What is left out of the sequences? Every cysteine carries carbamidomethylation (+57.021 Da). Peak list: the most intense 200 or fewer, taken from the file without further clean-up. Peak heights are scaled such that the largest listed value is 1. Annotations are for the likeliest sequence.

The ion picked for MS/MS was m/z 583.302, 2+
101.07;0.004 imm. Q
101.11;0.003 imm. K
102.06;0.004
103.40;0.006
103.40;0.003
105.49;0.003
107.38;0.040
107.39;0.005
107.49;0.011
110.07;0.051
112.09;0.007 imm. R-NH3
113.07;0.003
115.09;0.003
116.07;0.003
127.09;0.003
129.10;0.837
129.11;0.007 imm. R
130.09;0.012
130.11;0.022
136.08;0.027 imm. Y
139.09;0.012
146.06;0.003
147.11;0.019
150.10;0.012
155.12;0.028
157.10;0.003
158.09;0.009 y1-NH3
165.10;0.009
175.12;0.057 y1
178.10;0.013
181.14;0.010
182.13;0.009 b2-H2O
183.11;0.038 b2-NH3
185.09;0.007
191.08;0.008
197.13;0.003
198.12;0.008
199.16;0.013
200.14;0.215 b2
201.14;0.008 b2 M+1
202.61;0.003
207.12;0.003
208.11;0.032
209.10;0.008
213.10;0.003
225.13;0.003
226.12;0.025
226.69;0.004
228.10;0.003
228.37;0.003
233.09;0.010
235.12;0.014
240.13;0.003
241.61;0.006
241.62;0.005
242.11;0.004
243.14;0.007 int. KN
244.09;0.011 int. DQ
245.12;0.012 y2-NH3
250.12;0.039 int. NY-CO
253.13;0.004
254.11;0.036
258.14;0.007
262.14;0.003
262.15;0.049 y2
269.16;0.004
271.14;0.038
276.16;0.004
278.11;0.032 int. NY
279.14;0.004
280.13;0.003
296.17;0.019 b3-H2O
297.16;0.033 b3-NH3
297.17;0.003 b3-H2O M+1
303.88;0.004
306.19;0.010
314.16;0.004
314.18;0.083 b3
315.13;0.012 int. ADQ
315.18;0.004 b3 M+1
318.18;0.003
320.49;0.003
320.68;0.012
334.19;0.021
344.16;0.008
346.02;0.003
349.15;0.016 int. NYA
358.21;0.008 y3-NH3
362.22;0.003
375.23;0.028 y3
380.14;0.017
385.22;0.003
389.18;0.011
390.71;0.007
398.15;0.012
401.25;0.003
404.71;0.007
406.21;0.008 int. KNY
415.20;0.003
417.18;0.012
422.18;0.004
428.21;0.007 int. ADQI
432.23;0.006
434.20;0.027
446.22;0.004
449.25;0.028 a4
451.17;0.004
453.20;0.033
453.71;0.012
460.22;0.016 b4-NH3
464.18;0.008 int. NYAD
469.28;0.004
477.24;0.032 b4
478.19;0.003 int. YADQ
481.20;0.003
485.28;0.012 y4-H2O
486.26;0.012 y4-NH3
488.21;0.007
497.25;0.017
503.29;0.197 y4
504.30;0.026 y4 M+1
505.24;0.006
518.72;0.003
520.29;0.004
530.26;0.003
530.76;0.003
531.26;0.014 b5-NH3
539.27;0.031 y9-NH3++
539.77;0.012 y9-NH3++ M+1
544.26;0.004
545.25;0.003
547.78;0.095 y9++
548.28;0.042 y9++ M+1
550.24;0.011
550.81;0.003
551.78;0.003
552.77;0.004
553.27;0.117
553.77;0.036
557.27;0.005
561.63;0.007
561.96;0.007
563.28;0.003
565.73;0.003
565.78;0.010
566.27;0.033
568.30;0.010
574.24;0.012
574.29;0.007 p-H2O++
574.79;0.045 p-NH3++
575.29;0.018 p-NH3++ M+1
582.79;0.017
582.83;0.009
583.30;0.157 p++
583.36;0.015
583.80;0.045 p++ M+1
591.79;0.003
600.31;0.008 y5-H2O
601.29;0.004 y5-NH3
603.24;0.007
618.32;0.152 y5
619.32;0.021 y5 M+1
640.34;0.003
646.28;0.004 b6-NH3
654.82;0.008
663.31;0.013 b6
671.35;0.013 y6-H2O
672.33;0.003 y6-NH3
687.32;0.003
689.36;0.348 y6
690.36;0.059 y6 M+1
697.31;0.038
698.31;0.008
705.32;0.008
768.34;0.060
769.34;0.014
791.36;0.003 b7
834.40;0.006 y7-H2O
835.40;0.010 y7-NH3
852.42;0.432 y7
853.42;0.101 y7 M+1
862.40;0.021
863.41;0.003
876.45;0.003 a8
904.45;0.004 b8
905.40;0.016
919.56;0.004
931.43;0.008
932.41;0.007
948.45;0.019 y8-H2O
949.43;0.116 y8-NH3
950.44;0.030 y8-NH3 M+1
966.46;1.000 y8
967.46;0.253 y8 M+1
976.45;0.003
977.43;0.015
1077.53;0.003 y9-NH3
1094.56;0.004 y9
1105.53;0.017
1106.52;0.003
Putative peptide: AKNYADQISR
Estimated confidence: confident, 99%
Other contenders: none close
Molecular formula: C49H80N16O17; Theoretical neutral mass: 1164.5887 Da

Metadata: The biological source of the sample is Homo sapiens. The sample: material: right atrium biopsy; clinical group: mitral valve regurgitation; fraction: 11. Enzyme: trypsin. Instrument and fragmentation method: Q Exactive, HCD.